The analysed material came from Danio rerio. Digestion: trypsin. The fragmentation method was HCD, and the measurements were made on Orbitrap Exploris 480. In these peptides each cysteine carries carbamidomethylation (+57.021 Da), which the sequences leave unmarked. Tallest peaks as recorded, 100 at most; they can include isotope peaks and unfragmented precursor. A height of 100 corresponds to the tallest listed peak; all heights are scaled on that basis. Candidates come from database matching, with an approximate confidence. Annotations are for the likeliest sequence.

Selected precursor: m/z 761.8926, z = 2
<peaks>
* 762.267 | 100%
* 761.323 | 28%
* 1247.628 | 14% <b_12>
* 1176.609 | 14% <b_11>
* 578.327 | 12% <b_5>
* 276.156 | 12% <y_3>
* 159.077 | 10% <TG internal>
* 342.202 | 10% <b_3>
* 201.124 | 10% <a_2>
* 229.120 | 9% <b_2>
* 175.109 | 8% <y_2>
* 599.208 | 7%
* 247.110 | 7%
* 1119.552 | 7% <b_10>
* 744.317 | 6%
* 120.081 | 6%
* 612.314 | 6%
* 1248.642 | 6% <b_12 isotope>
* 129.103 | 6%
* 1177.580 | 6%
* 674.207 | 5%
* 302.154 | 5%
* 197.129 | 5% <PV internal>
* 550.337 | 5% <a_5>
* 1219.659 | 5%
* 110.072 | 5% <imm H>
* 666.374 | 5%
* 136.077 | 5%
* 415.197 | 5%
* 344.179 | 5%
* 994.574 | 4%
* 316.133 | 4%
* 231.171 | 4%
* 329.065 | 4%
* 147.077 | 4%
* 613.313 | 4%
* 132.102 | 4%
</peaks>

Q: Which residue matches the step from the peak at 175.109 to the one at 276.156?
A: The residue mass of threonine (T) is 101.048, which matches the gap of 101.047.

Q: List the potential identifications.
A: DLLVHPVTDEGATGV (prob. 0.99)

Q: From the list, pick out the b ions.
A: b2, b3, b5, b10, b11 and b12.

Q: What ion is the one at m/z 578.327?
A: m/z: 578.327 | Ion: b_5 | Description: the first 5 residues (DLLVH), charge 1+